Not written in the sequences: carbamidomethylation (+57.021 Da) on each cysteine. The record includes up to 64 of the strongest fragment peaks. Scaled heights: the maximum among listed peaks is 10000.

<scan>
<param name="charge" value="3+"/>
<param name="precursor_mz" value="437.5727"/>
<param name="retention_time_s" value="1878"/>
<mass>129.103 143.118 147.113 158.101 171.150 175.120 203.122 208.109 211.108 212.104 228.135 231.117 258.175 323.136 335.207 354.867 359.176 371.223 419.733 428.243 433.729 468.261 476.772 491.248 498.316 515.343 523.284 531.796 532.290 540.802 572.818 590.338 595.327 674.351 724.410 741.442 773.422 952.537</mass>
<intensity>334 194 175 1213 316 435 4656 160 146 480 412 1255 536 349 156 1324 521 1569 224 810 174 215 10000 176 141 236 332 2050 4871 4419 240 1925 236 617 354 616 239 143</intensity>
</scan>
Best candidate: MVQPNPEARLR
Confidence: 99%
Precursor mass error: +2.9 ppm
Bonds covered: 7 of 10
Protein match: Tubby-related protein 3 (TULP3, O75386)
Position in protein: 48-58
What each peak is: 175.120 = y_1; 203.122 = a_2; 212.104 = internal PN; 228.135 = internal VQ; 231.117 = b_2; 258.175 = y_4++; 359.176 = b_3; 371.223 = y_6++; 419.733 = y_7-NH3++; 428.243 = y_7++; 468.261 = y_8-NH3++; 476.772 = y_8++; 498.316 = y_4-NH3; 515.343 = y_4; 531.796 = y_9-H2O++; 532.290 = y_9-NH3++; 540.802 = y_9++; 590.338 = y_10++; 724.410 = y_6-NH3; 741.442 = y_6; 952.537 = y_8

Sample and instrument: This sample is of Homo sapiens origin. Peptide fragmentation: HCD.